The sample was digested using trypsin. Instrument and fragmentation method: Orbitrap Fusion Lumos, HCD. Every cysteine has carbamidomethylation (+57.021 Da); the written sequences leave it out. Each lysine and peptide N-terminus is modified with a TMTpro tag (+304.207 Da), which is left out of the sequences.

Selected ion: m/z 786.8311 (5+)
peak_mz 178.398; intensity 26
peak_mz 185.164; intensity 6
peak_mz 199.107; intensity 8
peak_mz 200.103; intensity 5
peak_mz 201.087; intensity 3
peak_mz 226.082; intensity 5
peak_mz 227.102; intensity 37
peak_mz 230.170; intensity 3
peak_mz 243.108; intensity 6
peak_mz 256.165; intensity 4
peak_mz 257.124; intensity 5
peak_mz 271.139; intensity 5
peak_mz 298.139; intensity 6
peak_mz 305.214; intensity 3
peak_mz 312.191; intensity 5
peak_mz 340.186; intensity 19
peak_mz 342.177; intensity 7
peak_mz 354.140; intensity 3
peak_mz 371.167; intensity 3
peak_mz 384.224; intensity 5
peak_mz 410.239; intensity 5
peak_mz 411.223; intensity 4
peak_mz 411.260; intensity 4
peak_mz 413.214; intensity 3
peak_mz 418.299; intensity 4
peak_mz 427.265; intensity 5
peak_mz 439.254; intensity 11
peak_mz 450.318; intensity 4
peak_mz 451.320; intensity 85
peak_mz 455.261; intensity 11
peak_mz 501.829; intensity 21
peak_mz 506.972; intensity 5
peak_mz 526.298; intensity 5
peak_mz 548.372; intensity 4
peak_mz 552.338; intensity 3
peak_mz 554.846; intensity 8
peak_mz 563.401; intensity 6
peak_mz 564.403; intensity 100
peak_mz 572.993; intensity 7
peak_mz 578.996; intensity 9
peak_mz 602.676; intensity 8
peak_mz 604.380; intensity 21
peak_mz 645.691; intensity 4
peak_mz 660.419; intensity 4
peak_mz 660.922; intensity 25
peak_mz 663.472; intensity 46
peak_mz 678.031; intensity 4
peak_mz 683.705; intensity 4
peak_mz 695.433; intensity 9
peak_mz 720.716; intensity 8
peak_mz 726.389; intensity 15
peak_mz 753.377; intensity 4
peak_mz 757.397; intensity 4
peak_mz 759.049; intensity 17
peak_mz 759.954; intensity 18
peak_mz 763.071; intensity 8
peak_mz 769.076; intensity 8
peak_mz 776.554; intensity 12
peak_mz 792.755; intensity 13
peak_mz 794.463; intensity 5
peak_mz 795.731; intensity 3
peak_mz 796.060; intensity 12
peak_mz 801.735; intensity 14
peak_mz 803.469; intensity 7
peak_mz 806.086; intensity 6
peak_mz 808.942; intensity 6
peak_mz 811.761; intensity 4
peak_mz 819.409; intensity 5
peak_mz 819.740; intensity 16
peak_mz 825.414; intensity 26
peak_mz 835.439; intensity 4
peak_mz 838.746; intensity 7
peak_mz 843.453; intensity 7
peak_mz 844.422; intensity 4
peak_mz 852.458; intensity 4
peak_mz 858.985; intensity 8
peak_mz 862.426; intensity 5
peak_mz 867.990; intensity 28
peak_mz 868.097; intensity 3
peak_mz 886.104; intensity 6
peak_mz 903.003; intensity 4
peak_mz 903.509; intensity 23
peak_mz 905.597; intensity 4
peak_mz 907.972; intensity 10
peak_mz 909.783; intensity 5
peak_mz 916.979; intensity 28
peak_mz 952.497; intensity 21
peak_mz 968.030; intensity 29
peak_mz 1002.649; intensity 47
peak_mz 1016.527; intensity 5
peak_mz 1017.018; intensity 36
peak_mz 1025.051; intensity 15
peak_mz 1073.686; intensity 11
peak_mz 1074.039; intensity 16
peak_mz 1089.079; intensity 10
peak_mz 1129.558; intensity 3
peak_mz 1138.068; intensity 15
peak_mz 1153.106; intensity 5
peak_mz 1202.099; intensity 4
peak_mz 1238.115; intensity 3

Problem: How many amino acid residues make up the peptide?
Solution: 28 residues long.

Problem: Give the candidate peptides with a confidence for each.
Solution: {"IKEEVLS(+79.97)ESEAENQQAGAAALAPEIVIK": "99%"}

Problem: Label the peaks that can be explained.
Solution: 451.32 = y1, 564.40 = y2, 663.47 = y3, 776.55 = y4, 905.60 = y5, 1002.65 = y6, 501.83 = y6++, 1073.69 = y7, 418.30 = b1, 554.85 = b4++, 604.38 = b5++, 660.92 = b6++, 808.94 = b8++, 852.46 = b9++, 916.98 = b10++, 952.50 = b11++, 1017.02 = b12++, 1074.04 = b13++, 1138.07 = b14++, 1202.10 = b15++, 695.43 = b7-H3PO4++, 759.95 = b8-H3PO4++, 803.47 = b9-H3PO4++, 843.45 = b9-H2O++, 867.99 = b10-H3PO4++, 907.97 = b10-H2O++, 903.51 = b11-H3PO4++, 968.03 = b12-H3PO4++, 1025.05 = b13-H3PO4++, 1089.08 = b14-H3PO4++, 1129.56 = b14-NH3++, 1153.11 = b15-H3PO4++, 199.11 = int(PE-CO), 200.10 = int(QA), 201.09 = int(EA), 227.10 = int(PE), 243.11 = int(NQ), 256.17 = int(AAL), 257.12 = int(QQ), 271.14 = int(AGAA), 298.14 = int(APE), 340.19 = int(PEI), 371.17 = int(NQQ), 411.22 = int(LAPE), 439.25 = int(PEIV), 552.34 = int(PEIVI), 305.21 = tag ion